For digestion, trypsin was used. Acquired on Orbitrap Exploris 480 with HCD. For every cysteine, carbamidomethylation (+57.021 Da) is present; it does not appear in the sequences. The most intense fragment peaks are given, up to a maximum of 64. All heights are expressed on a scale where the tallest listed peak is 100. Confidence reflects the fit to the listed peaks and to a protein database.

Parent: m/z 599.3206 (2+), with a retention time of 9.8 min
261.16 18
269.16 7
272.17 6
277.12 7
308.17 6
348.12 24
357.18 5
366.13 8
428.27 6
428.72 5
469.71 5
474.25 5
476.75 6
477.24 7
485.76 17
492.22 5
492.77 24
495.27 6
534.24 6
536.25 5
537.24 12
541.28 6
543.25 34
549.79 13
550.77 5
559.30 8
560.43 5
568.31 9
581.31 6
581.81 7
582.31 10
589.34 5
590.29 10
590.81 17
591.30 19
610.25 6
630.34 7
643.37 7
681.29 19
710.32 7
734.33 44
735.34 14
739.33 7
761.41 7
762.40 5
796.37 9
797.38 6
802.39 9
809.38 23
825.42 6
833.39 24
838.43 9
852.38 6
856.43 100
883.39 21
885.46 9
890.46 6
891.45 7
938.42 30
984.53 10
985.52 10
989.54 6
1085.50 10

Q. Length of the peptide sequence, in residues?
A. The peptide is 11 residues long.

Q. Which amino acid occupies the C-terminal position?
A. K (lysine).

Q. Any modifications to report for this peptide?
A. No.

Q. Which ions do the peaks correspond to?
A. 428.72 [y8 2+], 492.22 [internal-PEAGH], 492.77 [y9 2+], 541.28 [y10-NH3 2+], 549.79 [y10 2+], 559.30 [y5], 568.31 [b5], 590.81 [prec-NH3 2+], 630.34 [y6], 838.43 [y8-H2O], 856.43 [y8], 984.53 [y9]

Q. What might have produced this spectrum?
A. VNKPEAGHFAK 0.98
Probably co-isolated: IFEKACSESK, charge 2, m/z 599.79; its peaks: 261.16 [b2], 589.34 [b5], 610.25 [y5], 681.29 [y6], 809.38 [y7], 938.42 [y8], 1085.50 [y9]